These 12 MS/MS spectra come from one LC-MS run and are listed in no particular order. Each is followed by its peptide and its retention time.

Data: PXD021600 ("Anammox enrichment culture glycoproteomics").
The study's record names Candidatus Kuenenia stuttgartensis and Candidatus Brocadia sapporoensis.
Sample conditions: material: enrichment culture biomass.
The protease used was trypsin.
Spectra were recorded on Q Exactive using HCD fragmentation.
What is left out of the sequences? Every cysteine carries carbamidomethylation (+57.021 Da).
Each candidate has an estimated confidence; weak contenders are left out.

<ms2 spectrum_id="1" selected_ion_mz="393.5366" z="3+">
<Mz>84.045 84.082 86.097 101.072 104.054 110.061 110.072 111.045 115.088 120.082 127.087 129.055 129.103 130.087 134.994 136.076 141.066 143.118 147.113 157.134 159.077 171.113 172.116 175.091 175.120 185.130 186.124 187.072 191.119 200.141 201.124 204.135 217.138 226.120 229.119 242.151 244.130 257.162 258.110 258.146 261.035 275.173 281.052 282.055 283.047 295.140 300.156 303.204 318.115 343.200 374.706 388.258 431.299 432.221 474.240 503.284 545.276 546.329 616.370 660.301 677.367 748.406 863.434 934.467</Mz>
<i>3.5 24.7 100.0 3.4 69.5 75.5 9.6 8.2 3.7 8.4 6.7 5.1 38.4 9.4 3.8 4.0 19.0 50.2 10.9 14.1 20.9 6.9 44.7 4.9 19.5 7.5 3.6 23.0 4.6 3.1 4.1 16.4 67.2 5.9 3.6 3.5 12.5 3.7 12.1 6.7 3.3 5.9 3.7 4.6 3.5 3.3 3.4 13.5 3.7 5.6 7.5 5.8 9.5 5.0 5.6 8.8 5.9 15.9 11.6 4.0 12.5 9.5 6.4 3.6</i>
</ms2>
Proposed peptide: MIADAMDKVGK - high
Annotation: 147.113: y1, 204.135: y2, 303.204: y3, 431.299: y4, 546.329: y5, 677.367: y6, 748.406: y7, 374.706: y7²⁺, 863.434: y8, 432.221: y8²⁺, 934.467: y9, 129.103: y1-H2O, 130.087: y1-NH3, 186.124: y2-H2O, 217.138: a2, 258.110: internal ADA, 300.156: internal IAD, 318.115: internal DAM, 343.200: internal DKV, 474.240: internal MDKV, 84.082: immonium K-NH3, 86.097: immonium L/I, 104.054: immonium M
Recorded at 35.3 min

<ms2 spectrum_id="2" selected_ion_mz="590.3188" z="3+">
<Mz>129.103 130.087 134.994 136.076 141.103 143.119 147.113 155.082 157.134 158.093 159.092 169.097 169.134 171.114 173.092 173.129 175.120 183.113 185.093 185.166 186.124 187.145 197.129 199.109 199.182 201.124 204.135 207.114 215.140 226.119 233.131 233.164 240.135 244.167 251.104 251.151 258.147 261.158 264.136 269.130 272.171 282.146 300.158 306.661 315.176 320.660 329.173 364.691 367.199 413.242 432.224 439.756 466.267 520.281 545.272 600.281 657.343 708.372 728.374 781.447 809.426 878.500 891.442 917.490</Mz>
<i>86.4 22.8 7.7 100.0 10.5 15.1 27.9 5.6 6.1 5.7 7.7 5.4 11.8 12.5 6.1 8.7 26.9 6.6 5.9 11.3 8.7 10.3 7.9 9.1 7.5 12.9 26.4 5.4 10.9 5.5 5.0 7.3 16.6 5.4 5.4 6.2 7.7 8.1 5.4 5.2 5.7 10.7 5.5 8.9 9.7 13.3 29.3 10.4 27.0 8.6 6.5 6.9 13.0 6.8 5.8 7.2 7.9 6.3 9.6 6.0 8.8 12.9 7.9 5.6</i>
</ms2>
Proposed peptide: KYDLHAYPTTIVYGK - high
Annotation: 147.113: y1, 204.135: y2, 367.199: y3, 466.267: y4, 781.447: y7, 878.500: y8, 439.756: y8²⁺, 520.281: b4, 657.343: b5, 329.173: b5²⁺, 728.374: b6, 364.691: b6²⁺, 891.442: b7, 545.272: b9²⁺, 129.103: y1-H2O, 130.087: y1-NH3, 186.124: y2-H2O, 320.660: b5-NH3²⁺, 171.114: internal PT-CO, 187.145: internal TI-CO, 197.129: internal TI-H2O, 199.109: internal PT, 215.140: internal TI, 251.151: internal LH, 282.146: internal PTT-H2O, 300.158: internal PTT, 413.242: internal PTTI, 136.076: immonium Y
Recorded at 54.8 min

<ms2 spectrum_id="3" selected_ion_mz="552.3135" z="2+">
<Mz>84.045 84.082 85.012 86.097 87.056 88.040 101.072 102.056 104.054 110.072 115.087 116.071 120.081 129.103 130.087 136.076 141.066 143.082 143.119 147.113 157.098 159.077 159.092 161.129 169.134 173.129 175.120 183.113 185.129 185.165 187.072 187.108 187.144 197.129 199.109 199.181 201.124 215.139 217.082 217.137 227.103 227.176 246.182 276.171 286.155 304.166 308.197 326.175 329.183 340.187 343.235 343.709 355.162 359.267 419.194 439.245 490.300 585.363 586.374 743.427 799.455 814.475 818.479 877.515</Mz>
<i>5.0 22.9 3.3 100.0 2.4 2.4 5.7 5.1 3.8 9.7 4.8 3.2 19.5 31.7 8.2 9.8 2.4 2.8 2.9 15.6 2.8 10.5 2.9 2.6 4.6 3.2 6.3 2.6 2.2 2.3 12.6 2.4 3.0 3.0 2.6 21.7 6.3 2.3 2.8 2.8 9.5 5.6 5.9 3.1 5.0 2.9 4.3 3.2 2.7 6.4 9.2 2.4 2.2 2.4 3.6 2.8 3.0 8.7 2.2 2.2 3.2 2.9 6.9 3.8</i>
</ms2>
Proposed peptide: DAVSLQFPVK - high
Annotation: 147.113: y1, 246.182: y2, 343.235: y3, 490.300: y4, 818.479: y7, 187.072: b2, 129.103: y1-H2O, 130.087: y1-NH3, 355.162: b4-H2O, 88.040: a1, 159.077: a2, 169.134: internal PV-CO, 173.129: internal SL-CO, 183.113: internal SL-H2O, 187.108: internal VS, 197.129: internal PV, 201.124: internal SL, 329.183: internal SLQ, 84.045: immonium Q-NH3, 84.082: immonium K-NH3, 86.097: immonium L/I, 101.072: immonium Q, 120.081: immonium F
Recorded at 67.5 min

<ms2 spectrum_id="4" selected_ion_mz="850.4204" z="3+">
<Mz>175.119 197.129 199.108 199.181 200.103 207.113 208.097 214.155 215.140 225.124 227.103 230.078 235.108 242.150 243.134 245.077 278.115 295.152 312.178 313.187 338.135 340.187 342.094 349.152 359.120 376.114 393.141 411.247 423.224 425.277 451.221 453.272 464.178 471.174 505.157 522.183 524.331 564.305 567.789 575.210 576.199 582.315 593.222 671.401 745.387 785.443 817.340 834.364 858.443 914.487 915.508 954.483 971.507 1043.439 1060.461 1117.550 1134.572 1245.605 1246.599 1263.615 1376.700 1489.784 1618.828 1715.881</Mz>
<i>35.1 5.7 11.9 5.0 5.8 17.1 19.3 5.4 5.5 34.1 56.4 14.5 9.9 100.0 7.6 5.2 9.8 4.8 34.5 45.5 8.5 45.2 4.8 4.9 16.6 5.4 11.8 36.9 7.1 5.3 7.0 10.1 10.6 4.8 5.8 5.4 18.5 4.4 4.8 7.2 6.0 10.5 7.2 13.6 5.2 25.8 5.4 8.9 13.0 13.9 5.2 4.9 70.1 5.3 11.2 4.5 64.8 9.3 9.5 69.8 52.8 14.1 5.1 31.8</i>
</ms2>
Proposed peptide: LQAYNDEPEIIEYGENFIVHR - high
Annotation: 175.119: y1, 312.178: y2, 411.247: y3, 524.331: y4, 671.401: y5, 785.443: y6, 914.487: y7, 971.507: y8, 1134.572: y9, 567.789: y9²⁺, 1263.615: y10, 1376.700: y11, 1489.784: y12, 1618.828: y13, 1715.881: y14, 858.443: y14²⁺, 242.150: b2, 313.187: b3, 834.364: b7, 1060.461: b9, 295.152: y2-NH3, 954.483: y8-NH3, 1117.550: y9-NH3, 1245.605: y10-H2O, 1246.599: y10-NH3, 225.124: b2-NH3, 817.340: b7-NH3, 1043.439: b9-NH3, 214.155: a2, 199.108: internal EP-CO, 200.103: internal QA, 207.113: internal AY-CO, 215.140: internal EI-CO, 227.103: internal EP, 230.078: internal ND, 235.108: internal AY, 243.134: internal EI, 245.077: internal DE, 278.115: internal YN, 340.187: internal PEI, 349.152: internal AYN, 359.120: internal NDE, 393.141: internal YND, 453.272: internal PEII, 464.178: internal AYND, 471.174: internal DEPE, 522.183: internal YNDE, 582.315: internal PEIIE
Recorded at 101.7 min

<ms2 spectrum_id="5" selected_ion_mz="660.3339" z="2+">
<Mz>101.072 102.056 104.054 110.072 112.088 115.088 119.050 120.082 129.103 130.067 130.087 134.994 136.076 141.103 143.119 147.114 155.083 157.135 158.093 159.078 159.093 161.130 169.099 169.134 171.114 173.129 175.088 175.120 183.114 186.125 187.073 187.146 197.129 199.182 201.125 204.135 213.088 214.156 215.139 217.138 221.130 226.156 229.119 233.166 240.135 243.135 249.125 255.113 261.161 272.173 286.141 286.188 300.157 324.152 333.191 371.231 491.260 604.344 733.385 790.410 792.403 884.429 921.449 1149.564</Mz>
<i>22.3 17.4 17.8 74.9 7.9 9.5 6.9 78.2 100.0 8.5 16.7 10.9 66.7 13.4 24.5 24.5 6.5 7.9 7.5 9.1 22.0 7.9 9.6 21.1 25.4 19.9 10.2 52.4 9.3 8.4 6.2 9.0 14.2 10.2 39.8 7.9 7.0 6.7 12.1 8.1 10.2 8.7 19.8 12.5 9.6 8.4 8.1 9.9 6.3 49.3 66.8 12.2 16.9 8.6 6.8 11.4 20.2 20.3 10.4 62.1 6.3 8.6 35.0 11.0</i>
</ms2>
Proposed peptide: VADLMGEISAASR - fairly high
Annotation: 175.120: y1, 333.191: y3, 491.260: y5, 604.344: y6, 733.385: y7, 790.410: y8, 921.449: y9, 1149.564: y11, 171.114: b2, 286.141: b3, 158.093: y1-NH3, 143.119: a2, 300.157: internal ADL, 102.056: immonium E, 104.054: immonium M, 112.088: immonium R-NH3
Recorded at 71.0 min

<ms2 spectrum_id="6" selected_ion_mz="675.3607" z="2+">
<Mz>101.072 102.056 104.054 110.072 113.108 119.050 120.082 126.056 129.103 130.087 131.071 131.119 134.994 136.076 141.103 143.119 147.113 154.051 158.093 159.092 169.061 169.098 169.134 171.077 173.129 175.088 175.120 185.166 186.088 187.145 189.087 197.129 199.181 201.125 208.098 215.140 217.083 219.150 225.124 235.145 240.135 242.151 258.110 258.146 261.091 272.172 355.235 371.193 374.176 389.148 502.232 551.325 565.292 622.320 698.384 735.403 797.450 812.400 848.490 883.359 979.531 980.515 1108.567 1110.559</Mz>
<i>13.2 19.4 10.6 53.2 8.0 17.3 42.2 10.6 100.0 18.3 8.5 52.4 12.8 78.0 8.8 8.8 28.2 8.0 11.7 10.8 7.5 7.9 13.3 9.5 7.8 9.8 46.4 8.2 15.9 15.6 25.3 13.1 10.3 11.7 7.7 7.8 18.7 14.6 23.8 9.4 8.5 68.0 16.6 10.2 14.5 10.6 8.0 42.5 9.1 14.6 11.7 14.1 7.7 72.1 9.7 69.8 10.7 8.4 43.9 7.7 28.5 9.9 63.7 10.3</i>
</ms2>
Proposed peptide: LQEMILGSTTTR - high
Annotation: 175.120: y1, 565.292: y5, 622.320: y6, 735.403: y7, 848.490: y8, 979.531: y9, 1108.567: y10, 242.151: b2, 371.193: b3, 502.232: b4, 158.093: y1-NH3, 225.124: b2-NH3, 240.135: internal LGS-H2O, 258.146: internal LGS, 374.176: internal EMI, 389.148: internal QEM, 101.072: immonium Q, 102.056: immonium E, 104.054: immonium M
Recorded at 50.9 min

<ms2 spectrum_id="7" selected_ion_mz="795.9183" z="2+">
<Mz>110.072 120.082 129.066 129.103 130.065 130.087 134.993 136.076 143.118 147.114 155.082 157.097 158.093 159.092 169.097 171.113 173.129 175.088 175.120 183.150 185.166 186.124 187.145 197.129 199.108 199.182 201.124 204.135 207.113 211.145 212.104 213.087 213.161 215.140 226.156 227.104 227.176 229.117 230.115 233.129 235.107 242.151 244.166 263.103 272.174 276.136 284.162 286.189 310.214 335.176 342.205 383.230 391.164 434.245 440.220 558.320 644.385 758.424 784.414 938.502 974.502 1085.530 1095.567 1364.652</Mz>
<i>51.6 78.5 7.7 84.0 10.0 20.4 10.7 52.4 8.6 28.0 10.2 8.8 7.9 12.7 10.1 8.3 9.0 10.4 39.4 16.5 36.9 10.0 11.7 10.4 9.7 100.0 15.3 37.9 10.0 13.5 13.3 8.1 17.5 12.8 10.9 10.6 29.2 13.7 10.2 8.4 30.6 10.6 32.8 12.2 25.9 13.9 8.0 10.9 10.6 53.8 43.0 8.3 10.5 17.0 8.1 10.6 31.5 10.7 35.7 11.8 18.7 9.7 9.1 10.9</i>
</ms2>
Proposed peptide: IIDFQTDNPLVMGK - high
Annotation: 147.114: y1, 204.135: y2, 335.176: y3, 434.245: y4, 644.385: y6, 758.424: y7, 974.502: y9, 1364.652: y12, 227.176: b2, 342.205: b3, 129.103: y1-H2O, 130.087: y1-NH3, 186.124: y2-H2O, 1085.530: y10-NH3, 199.182: a2, 310.214: internal PLV, 391.164: internal DFQ, 120.082: immonium F
Recorded at 85.5 min

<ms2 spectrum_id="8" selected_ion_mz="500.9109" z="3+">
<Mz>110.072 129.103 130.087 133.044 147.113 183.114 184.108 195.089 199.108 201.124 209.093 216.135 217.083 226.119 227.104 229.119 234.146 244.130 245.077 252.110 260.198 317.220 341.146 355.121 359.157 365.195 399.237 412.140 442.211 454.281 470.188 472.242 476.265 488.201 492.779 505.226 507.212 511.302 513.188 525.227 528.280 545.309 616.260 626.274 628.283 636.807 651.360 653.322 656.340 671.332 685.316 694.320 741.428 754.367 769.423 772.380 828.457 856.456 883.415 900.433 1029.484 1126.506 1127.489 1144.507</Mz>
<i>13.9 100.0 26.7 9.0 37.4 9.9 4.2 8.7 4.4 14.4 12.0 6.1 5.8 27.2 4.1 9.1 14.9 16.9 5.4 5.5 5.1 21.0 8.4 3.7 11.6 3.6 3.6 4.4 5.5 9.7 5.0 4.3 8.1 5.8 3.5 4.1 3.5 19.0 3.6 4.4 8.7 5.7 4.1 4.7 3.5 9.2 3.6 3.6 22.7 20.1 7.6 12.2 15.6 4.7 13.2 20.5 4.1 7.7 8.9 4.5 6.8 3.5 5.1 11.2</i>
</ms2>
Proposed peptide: IDKDEQTCGHGLK - high
Annotation: 147.113: y1, 260.198: y2, 317.220: y3, 454.281: y4, 511.302: y5, 671.332: y6, 772.380: y7, 900.433: y8, 1029.484: y9, 1144.507: y10, 636.807: y11²⁺, 694.320: y12²⁺, 229.119: b2, 472.242: b4, 129.103: y1-H2O, 130.087: y1-NH3, 754.367: y7-H2O, 883.415: y8-NH3, 442.211: y8-NH3²⁺, 1126.506: y10-H2O, 1127.489: y10-NH3, 685.316: y12-H2O²⁺, 201.124: a2, 195.089: internal GH, 216.135: internal DK-CO, 217.083: internal DE-CO, 244.130: internal DK, 245.077: internal DE, 252.110: internal GHG, 355.121: internal CGH, 359.157: internal DKD, 365.195: internal GHGL, 412.140: internal CGHG, 488.201: internal DKDE, 110.072: immonium H, 133.044: immonium C(cam)
Likely co-fragmented peptide: RIEEQLSK (2+), giving 234.146: y2, 399.237: b3, 528.280: b4, 656.340: b5, 769.423: b6, 856.456: b7
Recorded at 10.8 min

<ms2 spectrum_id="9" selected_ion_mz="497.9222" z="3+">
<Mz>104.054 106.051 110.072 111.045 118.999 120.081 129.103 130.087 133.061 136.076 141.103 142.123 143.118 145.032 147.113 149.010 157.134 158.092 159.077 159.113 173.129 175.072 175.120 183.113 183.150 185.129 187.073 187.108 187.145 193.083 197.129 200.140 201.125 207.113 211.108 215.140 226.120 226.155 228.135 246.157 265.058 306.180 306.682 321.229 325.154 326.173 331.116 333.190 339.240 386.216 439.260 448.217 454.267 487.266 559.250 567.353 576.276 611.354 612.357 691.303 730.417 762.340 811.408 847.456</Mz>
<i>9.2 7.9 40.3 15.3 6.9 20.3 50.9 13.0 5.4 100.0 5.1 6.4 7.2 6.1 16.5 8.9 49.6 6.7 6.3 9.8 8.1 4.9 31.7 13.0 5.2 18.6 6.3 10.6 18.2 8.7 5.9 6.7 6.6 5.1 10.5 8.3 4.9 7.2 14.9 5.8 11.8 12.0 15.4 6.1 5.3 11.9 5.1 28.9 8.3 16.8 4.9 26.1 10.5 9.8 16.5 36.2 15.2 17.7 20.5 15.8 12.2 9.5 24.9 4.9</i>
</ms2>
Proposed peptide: KPIDIYADQDSAR - high
Annotation: 175.120: y1, 246.157: y2, 333.190: y3, 448.217: y4, 576.276: y5, 691.303: y6, 762.340: y7, 226.155: b2, 339.240: b3, 454.267: b4, 567.353: b5, 730.417: b6, 158.092: y1-NH3, 559.250: y5-NH3, 321.229: b3-H2O, 326.173: internal PID, 439.260: internal PIDI, 136.076: immonium Y
Recorded at 33.9 min

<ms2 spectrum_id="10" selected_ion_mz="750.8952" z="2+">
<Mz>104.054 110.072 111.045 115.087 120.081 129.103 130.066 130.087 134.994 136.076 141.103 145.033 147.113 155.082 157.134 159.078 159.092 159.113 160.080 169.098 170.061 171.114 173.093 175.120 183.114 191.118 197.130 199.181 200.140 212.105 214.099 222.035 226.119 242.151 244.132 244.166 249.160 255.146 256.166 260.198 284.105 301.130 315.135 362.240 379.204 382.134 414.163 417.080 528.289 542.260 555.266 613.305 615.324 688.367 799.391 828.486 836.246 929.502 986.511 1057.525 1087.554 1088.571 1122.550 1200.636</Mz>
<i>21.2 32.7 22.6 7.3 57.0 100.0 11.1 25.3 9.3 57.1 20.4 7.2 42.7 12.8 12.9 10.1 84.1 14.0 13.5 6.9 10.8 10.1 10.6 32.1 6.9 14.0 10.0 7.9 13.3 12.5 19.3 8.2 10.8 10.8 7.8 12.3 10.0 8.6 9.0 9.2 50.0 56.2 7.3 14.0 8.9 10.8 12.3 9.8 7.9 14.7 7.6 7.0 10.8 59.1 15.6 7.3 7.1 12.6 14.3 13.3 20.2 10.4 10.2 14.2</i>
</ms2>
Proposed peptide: WNLGTLQPNDSKK - high
Annotation: 147.113: y1, 362.240: y3, 688.367: y6, 929.502: y8, 1087.554: y10, 1200.636: y11, 301.130: b2, 129.103: y1-H2O, 130.087: y1-NH3, 799.391: y7-NH3, 284.105: b2-NH3, 555.266: b5-NH3, 414.163: internal PNDS, 542.260: internal PNDSK, 159.092: immonium W
Recorded at 48.8 min

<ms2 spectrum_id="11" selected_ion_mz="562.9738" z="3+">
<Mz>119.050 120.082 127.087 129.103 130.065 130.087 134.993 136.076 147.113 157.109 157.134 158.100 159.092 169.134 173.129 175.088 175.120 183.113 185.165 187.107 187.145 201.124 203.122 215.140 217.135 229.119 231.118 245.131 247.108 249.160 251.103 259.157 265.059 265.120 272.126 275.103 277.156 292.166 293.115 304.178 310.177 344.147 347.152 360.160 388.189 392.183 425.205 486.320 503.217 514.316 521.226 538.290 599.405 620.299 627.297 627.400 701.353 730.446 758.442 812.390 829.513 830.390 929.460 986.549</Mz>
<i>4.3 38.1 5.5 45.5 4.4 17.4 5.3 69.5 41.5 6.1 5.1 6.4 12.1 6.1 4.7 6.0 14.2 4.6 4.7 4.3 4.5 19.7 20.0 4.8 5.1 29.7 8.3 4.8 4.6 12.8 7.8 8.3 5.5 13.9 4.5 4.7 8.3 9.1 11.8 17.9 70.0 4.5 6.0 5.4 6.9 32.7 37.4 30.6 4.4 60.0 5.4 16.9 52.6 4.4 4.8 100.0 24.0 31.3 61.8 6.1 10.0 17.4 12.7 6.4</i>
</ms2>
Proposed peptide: RFPLLMVEYIDYK - high
Annotation: 147.113: y1, 310.177: y2, 425.205: y3, 538.290: y4, 701.353: y5, 830.390: y6, 929.460: y7, 304.178: b2, 514.316: b4, 627.400: b5, 758.442: b6, 986.549: b8, 129.103: y1-H2O, 130.087: y1-NH3, 292.166: y2-H2O, 812.390: y6-H2O, 486.320: a4, 599.405: a5, 730.446: a6, 201.124: internal VE-CO, 203.122: internal MV-CO, 217.135: internal FP-CO, 229.119: internal VE, 231.118: internal MV, 245.131: internal FP, 249.160: internal YI-CO, 265.120: internal EY-CO, 275.103: internal EY-H2O, 277.156: internal YI, 293.115: internal EY, 360.160: internal MVE, 392.183: internal VEY, 521.226: internal EYID, 120.082: immonium F, 136.076: immonium Y
Recorded at 94.4 min

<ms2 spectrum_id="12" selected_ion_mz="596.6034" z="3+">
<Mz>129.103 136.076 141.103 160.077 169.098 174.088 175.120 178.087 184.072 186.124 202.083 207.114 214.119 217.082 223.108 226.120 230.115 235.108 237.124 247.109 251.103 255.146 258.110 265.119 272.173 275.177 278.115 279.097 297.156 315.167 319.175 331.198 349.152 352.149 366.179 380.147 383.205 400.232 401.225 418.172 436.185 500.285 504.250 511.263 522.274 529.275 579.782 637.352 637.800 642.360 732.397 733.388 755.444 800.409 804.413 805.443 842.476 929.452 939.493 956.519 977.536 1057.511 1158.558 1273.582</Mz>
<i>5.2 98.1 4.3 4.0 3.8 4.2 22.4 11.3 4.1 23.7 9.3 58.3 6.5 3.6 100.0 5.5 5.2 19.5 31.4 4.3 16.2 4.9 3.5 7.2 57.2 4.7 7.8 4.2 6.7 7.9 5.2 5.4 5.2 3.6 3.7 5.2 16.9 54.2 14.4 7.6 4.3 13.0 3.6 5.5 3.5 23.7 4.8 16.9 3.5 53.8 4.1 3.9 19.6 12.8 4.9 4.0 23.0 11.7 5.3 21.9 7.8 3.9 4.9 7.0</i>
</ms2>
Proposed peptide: SYTYDTQEYHVEPR - high
Annotation: 175.120: y1, 272.173: y2, 500.285: y4, 319.175: y5²⁺, 800.409: y6, 929.452: y7, 1057.511: y8, 1158.558: y9, 579.782: y9²⁺, 1273.582: y10, 251.103: b2, 352.149: b3, 255.146: y2-NH3, 383.205: y3-H2O, 223.108: a2, 217.082: internal DT, 230.115: internal TQ, 237.124: internal YT-CO, 247.109: internal YT-H2O, 258.110: internal QE, 265.119: internal YT, 279.097: internal YD, 366.179: internal HVE, 380.147: internal TYD, 136.076: immonium Y
Likely co-fragmented peptide: AYNSLLEPQR (2+), giving 235.108: b2, 349.152: b3, 400.232: y3, 436.185: b4, 529.275: y4, 642.360: y5, 755.444: y6, 842.476: y7, 956.519: y8
Recorded at 45.5 min